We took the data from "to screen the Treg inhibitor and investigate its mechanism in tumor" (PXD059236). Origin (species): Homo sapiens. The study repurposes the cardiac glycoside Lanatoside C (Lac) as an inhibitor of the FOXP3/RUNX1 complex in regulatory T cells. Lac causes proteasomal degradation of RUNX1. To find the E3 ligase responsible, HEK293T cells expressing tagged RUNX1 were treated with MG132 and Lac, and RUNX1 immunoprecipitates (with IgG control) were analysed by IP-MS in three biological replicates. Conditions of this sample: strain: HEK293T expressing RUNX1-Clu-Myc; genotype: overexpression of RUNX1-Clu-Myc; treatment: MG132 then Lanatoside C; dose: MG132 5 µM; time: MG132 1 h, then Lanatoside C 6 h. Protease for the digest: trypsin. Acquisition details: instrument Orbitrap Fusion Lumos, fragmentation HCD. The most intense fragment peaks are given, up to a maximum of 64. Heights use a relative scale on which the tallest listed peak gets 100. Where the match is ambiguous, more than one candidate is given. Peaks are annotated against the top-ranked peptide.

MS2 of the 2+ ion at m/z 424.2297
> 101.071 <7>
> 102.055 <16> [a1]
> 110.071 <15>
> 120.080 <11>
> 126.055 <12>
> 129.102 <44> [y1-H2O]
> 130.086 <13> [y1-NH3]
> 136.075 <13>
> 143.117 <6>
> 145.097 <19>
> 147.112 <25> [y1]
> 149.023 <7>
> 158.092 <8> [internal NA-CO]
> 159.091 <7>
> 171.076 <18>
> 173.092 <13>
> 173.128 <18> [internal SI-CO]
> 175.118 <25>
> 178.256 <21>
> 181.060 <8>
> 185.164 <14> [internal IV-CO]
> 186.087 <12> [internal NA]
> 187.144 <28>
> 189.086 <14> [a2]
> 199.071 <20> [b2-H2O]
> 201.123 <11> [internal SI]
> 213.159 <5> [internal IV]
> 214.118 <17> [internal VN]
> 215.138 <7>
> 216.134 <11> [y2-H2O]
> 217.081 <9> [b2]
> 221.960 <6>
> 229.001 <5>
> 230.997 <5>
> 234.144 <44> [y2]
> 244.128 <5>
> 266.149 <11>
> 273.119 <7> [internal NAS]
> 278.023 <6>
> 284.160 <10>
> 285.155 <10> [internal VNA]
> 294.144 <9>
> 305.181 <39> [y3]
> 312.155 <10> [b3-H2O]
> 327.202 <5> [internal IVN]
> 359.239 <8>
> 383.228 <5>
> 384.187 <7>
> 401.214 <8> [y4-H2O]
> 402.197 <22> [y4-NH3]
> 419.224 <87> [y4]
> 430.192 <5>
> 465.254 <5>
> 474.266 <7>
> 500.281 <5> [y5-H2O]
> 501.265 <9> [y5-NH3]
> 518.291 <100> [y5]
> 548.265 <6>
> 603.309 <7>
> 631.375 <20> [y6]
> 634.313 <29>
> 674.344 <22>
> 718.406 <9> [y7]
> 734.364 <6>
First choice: ESIVNASK 0.99
Modifications: none
Calculated mass: 846.4447 Da
Mass error: +0.2 ppm
Intensity explained: 62%
Backbone bonds with an ion: 7 of 7
Protein: Copine-8 (CPNE8, Q86YQ8)
Position in protein: 454-461
Species: Homo sapiens
Observed mass: 846.445 Da